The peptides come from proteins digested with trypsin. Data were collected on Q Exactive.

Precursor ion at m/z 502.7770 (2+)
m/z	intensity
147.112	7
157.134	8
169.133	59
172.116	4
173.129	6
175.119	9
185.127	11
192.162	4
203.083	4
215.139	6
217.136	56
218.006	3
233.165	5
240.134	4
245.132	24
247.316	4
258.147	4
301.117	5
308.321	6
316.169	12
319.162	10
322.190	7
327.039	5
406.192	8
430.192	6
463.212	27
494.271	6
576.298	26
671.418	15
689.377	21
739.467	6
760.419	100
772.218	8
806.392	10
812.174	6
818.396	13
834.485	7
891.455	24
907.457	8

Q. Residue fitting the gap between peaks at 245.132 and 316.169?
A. Gap of 71.037 observed, consistent with residue mass 71.037 for alanine (A).

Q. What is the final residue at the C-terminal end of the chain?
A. The residue is lysine (K).

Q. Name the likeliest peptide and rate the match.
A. IMALLGSGDK
ID confidence: very strong

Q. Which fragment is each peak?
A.
- y1 +K, 147.112
- y3 +GD, 319.162
- y4 +S, 406.192
- y5 +G, 463.212
- y6 +L, 576.298
- y7 +L, 689.377
- y8 +A, 760.419
- y9 +M, 891.455
- b2 +IM, 245.132
- b3 +A, 316.169
- a2, 217.136
- int. AL-CO, 157.134
- int. AL, 185.127
- int. MA, 203.083
- int. LGS-H2O, 240.134
- int. LGS, 258.147

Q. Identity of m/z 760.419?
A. The peak at m/z 760.419 comes from y8, that is, the last 8 residues (ALLGSGDK), charge 1+.

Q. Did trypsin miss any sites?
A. The peptide contains none.